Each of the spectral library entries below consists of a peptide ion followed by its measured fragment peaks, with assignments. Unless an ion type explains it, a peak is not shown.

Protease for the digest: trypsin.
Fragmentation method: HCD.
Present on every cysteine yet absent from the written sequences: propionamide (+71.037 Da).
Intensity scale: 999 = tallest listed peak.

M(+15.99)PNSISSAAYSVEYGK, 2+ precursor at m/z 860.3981
129.102 : 587 <y1-H2O> | 130.086 : 255 <y1-NH3> | 136.075 : 551 <Imm-Y> | 147.112 : 374 <y1> | 181.097 : 282 <b2-CH4SO>
202.083 : 157 <int(NS)> | 204.134 : 367 <y2> | 212.103 : 145 <int(PN)> | 245.096 : 265 <b2> | 359.137 : 191 <b3>
367.197 : 536 <y3> | 428.160 : 200 <b4-H2O> | 446.170 : 207 <b4> | 478.231 : 149 <y4-H2O> | 496.240 : 411 <y4>
541.244 : 152 <b5-H2O> | 595.303 : 163 <y5> | 682.340 : 319 <y6> | 828.398 : 287 <parent-CH4SO(2+)> | 845.406 : 274 <y7>
851.388 : 178 <parent-H2O(2+)> | 916.441 : 361 <y8> | 987.482 : 252 <y9> | 1074.506 : 330 <y10> | 1161.539 : 999 <y11>
1274.632 : 230 <y12> | 1361.653 : 247 <y13>
Confidence: 99%

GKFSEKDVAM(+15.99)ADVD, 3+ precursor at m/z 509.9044
116.034 : 162 <y1-H2O> | 120.081 : 192 <Imm-F> | 134.045 : 999 <y1> | 169.097 : 117 <b2-NH3> | 186.123 : 438 <b2>
233.113 : 127 <y2> | 315.182 : 88 <b3-H2O> | 333.191 : 119 <b3> | 334.108 : 83 <int(M(+15.99)AD)> | 774.370 : 93 <b7-H2O>
792.395 : 90 <b7> | 891.457 : 81 <b8> | 962.484 : 124 <b9>
Confidence: 99%